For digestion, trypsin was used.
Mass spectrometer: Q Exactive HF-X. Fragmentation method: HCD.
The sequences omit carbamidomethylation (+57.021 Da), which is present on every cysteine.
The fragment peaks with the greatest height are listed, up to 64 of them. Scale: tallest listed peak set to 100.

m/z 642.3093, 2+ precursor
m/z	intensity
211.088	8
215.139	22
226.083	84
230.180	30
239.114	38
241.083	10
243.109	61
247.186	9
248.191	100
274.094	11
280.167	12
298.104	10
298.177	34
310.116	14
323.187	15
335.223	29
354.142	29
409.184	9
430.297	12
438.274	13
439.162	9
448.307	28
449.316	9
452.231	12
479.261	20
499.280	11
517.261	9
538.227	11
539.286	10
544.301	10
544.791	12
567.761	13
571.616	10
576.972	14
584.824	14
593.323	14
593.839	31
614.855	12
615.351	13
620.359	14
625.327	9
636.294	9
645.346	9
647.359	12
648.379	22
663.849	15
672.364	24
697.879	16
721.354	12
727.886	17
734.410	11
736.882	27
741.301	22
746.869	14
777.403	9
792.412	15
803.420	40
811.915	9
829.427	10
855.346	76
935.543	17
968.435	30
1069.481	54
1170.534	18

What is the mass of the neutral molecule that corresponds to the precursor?
Taking the proton mass 1.00728 off the m/z and then multiplying by 2 gives 1282.604 Da.

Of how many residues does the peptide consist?
A total of 11 residues.

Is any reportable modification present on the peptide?
Yes, a SILAC label on K11.

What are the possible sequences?
  LTTINCEEGDK(+4.03): 0.99

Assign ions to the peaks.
{"b2": 215.139, "b3-H2O": 298.177, "y3": 323.187, "y4": 452.231, "y6": 741.301, "y7": 855.346, "y8": 968.435, "y9": 1069.481, "y10": 1170.534}

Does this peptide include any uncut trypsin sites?
Missed cleavages: none.

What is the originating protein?
Gamma-interferon-inducible protein 16 (IFI16, Q16666), residues 722 to 732.

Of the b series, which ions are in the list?
b2.

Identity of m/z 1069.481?
Peak at m/z 1069.481, assigned y9: the last 9 residues (TINCEEGDK), charge 1+.